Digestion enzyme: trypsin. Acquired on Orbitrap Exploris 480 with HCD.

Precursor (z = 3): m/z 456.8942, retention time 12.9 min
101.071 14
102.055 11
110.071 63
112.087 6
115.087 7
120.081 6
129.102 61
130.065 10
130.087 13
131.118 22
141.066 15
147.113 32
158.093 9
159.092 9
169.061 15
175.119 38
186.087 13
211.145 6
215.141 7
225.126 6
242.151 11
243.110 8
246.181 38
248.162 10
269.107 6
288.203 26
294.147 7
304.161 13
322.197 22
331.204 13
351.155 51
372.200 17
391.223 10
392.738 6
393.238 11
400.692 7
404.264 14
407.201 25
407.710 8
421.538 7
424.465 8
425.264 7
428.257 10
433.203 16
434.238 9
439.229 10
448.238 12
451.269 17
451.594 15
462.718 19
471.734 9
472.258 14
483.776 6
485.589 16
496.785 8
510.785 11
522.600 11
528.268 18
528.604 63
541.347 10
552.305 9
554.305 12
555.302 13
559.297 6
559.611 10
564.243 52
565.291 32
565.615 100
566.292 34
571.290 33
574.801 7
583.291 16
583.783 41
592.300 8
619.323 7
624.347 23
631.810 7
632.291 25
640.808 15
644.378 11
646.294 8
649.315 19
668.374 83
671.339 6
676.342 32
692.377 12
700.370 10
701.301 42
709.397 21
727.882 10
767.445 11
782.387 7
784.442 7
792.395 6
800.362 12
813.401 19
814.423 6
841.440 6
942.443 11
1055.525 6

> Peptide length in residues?
Length: 12 residues.

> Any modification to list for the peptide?
No, none to report.

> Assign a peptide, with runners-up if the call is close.
ANQLEHGGQWTK, near certain, 99%

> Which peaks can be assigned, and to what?
101.071  imm Q
102.055  imm E
110.071  imm H
129.102  y1-H2O
130.087  y1-NH3
147.113  y1
158.093  a2
159.092  imm W
169.061  b2-NH3
186.087  b2
243.110  internal GGQ
248.162  y2
407.201  y7 2+
434.238  y3
462.718  y8-H2O 2+
471.734  y8 2+
528.268  y9 2+
583.291  y10-H2O 2+
583.783  y10-NH3 2+
592.300  y10 2+
619.323  y5
640.808  y11-NH3 2+
649.315  y11 2+
676.342  y6
813.401  y7
942.443  y8
1055.525  y9

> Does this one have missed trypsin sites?
There are none.

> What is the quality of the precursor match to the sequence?
Using the theoretical m/z of 456.8933, one obtains an error of +1.9 ppm.

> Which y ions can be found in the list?
y1, y2, y3, y5, y6, y7, y8, y9, y10 and y11.

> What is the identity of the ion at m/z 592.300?
The identity of the m/z 592.300 peak is y10 2+: the last 10 residues (QLEHGGQWTK), charge 2+.